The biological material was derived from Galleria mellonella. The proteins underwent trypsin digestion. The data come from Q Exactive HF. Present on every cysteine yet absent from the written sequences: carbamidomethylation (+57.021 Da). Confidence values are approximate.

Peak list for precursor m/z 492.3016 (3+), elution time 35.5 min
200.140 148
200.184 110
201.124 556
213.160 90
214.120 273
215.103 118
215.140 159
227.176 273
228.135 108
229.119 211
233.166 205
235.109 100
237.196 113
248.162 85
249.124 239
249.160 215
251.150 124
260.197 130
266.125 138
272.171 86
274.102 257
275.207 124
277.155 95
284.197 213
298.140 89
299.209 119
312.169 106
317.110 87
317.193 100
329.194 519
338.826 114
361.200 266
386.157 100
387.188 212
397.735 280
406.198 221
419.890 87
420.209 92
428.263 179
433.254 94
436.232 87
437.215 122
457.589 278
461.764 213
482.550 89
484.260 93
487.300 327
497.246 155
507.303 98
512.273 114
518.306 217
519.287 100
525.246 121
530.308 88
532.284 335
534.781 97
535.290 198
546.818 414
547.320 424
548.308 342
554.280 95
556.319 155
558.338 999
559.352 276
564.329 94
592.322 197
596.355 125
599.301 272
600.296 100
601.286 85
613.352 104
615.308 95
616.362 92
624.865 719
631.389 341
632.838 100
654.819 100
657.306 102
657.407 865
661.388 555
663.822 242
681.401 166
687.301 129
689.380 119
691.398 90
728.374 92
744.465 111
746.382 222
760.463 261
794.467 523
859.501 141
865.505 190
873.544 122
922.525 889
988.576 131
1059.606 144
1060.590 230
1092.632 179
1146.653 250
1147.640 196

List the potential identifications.
IIGVGLGAHVAGIAAR
Confidence in the match: 99%

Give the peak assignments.
int GVG	214.120
b2	227.176
int GLG	228.135
int GAH	266.125
b3	284.197
y3	317.193
y8++	397.735
y9++	433.254
y10++	461.764
y5	487.300
y11++	518.306
y12++	546.818
y12++ isotope	547.320
y6	558.338
y13++	596.355
y14++	624.865
y7	657.407
y15++	681.401
y8	794.467
y9	865.505
y10	922.525
y12	1092.632